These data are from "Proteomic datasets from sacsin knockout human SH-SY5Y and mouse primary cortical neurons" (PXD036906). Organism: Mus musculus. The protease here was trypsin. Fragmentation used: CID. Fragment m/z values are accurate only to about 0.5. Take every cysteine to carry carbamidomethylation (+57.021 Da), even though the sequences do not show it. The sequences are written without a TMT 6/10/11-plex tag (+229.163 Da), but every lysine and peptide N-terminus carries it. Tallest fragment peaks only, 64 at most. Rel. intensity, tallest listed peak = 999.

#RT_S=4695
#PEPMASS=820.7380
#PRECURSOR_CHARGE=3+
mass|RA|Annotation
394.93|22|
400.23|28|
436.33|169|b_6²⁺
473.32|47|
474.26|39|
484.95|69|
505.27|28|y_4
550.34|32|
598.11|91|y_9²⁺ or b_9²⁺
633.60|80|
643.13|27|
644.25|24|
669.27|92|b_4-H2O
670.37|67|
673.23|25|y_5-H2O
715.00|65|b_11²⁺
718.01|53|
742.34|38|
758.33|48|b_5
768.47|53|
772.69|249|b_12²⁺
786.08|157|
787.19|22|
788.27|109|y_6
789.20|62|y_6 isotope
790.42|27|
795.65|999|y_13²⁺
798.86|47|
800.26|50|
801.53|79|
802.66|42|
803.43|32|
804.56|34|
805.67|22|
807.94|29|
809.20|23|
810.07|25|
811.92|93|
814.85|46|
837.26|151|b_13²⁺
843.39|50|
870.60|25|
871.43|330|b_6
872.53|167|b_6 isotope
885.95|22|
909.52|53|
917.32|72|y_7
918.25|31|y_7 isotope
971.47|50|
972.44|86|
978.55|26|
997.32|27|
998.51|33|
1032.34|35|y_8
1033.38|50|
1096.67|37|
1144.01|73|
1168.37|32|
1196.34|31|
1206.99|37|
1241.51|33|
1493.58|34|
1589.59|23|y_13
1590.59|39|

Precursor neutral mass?
2459.192 Da, calculated as (m/z − 1.00728) × 3.

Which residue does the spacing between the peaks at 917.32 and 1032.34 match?
Gap: 115.02 | Match: aspartate (D) | Residue mass: 115.03

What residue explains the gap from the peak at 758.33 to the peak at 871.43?
For a gap of 113.10, the match is leucine or isoleucine (L/I), with residue mass 113.08.

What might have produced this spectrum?
1) RTEAAIPPEAYDEPWSQDR	99%

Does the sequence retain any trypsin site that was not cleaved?
1, located after R1.

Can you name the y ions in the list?
y4, y6, y7, y8 and y13.

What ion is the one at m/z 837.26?
m/z 837.26 = b_13²⁺; the first 13 residues (RTEAAIPPEAYDE), charge 2+.

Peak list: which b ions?
b5, b6, b11, b12 and b13.